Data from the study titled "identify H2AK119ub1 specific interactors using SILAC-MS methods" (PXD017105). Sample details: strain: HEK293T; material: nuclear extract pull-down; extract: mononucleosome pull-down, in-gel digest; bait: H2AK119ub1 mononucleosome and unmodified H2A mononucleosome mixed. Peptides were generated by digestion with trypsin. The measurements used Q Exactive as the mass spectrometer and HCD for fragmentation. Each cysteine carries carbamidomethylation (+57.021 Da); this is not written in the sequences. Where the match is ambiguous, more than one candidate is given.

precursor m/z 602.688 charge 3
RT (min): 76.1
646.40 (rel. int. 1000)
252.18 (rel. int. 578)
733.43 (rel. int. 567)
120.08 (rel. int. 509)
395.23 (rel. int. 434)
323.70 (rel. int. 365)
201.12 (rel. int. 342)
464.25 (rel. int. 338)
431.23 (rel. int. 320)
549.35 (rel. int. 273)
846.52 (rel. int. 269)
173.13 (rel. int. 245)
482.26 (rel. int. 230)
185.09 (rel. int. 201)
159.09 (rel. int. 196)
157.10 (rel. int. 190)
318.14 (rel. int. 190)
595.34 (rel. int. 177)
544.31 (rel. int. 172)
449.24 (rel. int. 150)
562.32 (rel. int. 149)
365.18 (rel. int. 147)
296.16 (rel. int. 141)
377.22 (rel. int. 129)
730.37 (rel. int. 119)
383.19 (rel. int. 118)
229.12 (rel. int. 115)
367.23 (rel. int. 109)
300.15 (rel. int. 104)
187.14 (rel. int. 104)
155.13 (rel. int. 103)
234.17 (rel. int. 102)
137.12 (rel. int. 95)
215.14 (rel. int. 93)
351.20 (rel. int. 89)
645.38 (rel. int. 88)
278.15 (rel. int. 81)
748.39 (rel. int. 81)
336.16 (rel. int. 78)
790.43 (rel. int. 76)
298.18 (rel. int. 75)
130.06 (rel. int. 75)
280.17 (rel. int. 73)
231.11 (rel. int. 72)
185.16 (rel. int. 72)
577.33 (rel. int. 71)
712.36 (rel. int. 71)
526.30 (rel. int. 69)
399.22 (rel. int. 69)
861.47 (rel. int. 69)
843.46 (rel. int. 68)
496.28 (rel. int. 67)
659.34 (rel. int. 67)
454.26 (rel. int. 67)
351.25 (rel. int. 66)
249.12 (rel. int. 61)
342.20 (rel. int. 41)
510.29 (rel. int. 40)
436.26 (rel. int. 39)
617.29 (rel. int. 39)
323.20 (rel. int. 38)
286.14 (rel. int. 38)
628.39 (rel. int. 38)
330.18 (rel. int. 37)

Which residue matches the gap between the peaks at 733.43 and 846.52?
Spacing 113.09 -> leucine or isoleucine (L/I), residue mass 113.08.

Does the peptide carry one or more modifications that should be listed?
Yes, as follows: a heavy SILAC label on K17.

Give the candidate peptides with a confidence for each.
ISFTILDAVISPPTVPK(+8.01) (confident)

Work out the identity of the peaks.
120.08 (imm(F)); 137.12 (y1-H2O); 155.13 (y1); 157.10 (internal SP-CO); 173.13 (a2); 185.09 (internal SP); 187.14 (internal TI-CO); 201.12 (b2); 215.14 (internal TI); 229.12 (internal LD); 231.11 (internal FT-H2O); 234.17 (y2-H2O); 249.12 (internal FT); 252.18 (y2); 278.15 (internal PPT-H2O); 280.17 (internal ISP-H2O); 286.14 (internal DAV); 296.16 (internal PPT); 298.18 (internal ISP); 300.15 (internal LDA); 318.14 (internal SFT-H2O); 323.70 (y6++); 330.18 (b3-H2O); 336.16 (internal SFT); 342.20 (internal ILD); 351.25 (y3); 383.19 (internal SPPT); 395.23 (internal ISPP); 399.22 (internal LDAV); 431.23 (b4-H2O); 449.24 (b4); 544.31 (b5-H2O); 549.35 (y5); 562.32 (b5); 628.39 (y6-H2O); 646.40 (y6); 733.43 (y7); 790.43 (b7); 843.46 (b8-H2O); 846.52 (y8); 861.47 (b8)

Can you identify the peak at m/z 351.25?
The signal at m/z 351.25 is annotated y3: the last 3 residues (VPK), charge 1+.

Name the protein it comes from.
DNA-directed RNA polymerase I subunit RPA2 (POLR1B, Q9H9Y6), residues 73 to 89.